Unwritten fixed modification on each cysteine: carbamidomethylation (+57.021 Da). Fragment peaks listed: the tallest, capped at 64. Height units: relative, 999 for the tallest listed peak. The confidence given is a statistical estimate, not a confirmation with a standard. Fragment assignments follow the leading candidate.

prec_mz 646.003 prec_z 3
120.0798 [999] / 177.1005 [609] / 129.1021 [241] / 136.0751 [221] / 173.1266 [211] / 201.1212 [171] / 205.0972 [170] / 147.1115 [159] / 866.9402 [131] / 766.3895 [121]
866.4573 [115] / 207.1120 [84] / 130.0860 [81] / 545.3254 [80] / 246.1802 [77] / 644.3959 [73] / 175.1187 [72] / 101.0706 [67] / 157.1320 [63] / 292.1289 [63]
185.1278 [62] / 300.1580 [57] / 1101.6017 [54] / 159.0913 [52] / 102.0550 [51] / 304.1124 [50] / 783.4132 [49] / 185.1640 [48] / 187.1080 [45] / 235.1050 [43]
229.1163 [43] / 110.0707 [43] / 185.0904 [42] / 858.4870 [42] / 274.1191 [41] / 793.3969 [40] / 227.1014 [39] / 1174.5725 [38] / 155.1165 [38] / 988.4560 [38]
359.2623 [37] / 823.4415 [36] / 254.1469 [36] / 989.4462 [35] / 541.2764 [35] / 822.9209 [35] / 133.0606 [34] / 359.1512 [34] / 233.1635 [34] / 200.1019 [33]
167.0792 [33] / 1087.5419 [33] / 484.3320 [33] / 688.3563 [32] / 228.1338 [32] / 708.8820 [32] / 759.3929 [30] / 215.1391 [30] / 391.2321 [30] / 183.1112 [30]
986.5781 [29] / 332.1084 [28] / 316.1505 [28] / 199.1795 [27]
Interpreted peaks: [(147.1115, "y1"), (246.1802, "y2"), (359.2623, "y3"), (545.3254, "y5"), (644.3959, "y6"), (858.4870, "y8"), (986.5781, "y9"), (1101.6017, "y10"), (708.8820, "y13++"), (766.3895, "y14++"), (822.9209, "y15++"), (866.4573, "y16++"), (205.0972, "b2"), (292.1289, "b3"), (129.1021, "y1-H2O"), (130.0860, "y1-NH3"), (274.1191, "b3-H2O"), (177.1005, "a2"), (173.1266, "int. SI-CO"), (183.1112, "int. SI-H2O"), (201.1212, "int. SI"), (207.1120, "int. FS-CO"), (229.1163, "int. ID"), (235.1050, "int. FS"), (316.1505, "int. SID"), (332.1084, "int. DDT"), (359.1512, "int. DKD"), (102.0550, "immonium E"), (120.0798, "immonium F")]
Top hit: GFSIDDTVDKDVVGELVK
Assignment confidence: near certain
Mods: none
Share of listed intensity explained: 69%
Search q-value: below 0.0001
Residues whose order the peaks leave open: G1-F2, D6-V8, D11-V12, G14-E15

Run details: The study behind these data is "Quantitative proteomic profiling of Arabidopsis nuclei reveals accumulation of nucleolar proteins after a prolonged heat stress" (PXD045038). The sample is from Arabidopsis thaliana. Recorded for this sample: strain: Col-0; material: seedling nuclei; time: 15-day-old seedlings; medium: MS medium with 1% sucrose; extract: nuclear protein extract. enzyme=trypsin. Mass spectrometer: Q Exactive Plus.